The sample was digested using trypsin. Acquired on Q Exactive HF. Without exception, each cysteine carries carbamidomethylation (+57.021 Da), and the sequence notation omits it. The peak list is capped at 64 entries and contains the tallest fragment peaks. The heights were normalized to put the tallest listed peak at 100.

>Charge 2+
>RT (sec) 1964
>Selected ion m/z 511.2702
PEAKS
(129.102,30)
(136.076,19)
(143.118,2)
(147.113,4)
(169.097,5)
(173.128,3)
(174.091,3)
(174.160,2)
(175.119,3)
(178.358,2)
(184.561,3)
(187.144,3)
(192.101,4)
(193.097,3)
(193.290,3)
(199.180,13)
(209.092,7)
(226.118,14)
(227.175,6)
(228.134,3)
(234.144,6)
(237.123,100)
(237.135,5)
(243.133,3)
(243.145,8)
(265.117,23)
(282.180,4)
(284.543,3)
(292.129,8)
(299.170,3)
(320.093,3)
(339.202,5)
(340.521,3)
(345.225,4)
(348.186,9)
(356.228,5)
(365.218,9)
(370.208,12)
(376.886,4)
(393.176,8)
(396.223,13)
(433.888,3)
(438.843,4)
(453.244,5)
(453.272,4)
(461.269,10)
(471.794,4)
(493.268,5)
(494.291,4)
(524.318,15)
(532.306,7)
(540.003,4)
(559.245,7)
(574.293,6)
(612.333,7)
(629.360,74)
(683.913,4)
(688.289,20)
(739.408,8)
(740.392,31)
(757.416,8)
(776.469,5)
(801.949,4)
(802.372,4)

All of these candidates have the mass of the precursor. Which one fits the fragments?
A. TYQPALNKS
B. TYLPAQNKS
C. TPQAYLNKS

A (TYQPALNKS).

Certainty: near certain, 99%
Fragment annotation:
- 136.076: imm. Y
- 169.097: int(PA)
- 226.118: int(QP)
- 228.134: int(LN)
- 234.144: y2
- 237.123: a2
- 243.145: int(NK)
- 265.117: b2
- 282.180: int(PAL)
- 292.129: int(YQ)
- 299.170: int(ALN)
- 348.186: y3
- 356.228: int(LNK)
- 370.208: y7-18^2
- 393.176: b3
- 396.223: int(PALN)
- 461.269: y4
- 524.318: int(PALNK)
- 532.306: y5
- 612.333: y6-17
- 629.360: y6
- 739.408: y7-18
- 740.392: y7-17
- 757.416: y7